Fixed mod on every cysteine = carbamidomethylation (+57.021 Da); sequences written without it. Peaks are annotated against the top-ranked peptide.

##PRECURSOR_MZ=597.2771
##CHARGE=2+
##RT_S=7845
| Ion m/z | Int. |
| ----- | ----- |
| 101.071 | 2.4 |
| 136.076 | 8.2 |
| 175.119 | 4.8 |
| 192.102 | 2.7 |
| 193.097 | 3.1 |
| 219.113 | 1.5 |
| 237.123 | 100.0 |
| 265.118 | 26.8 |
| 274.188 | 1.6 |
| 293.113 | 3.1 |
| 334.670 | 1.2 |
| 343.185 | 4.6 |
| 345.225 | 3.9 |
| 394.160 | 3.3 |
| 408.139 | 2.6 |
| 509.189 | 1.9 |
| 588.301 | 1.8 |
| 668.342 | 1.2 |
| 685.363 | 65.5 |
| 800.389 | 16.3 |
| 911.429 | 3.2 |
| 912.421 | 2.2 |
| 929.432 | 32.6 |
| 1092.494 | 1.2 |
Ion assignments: 136.08 Imm-Y, 175.12 y1, 237.12 a2, 265.12 b2, 274.19 y2, 293.11 internal YE, 334.67 y6-NH3++, 343.19 y6++, 345.23 y3, 394.16 b3, 408.14 internal YED, 509.19 b4, 668.34 y6-NH3, 685.36 y6, 800.39 y7, 911.43 y8-H2O, 929.43 y8, 1092.49 y9
Assignment: TYEDPNEAVR
Match confidence: 0.99
Calculated mass: 1192.5360 Da | Precursor error: +3.0 ppm | Explained intensity: 95% | Backbone bonds with an ion: 7 of 9 | Neutral mass: 1192.540 Da | Order not fixed by the main ion series: P5-E7

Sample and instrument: Species: Homo sapiens. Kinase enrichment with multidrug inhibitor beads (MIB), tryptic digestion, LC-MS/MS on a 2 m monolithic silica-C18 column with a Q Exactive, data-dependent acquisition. Sample conditions: extract: multidrug inhibitor bead kinase enrichment; method: 2 m monolithic silica-C18 column, Q Exactive. Fragmentation was done with HCD.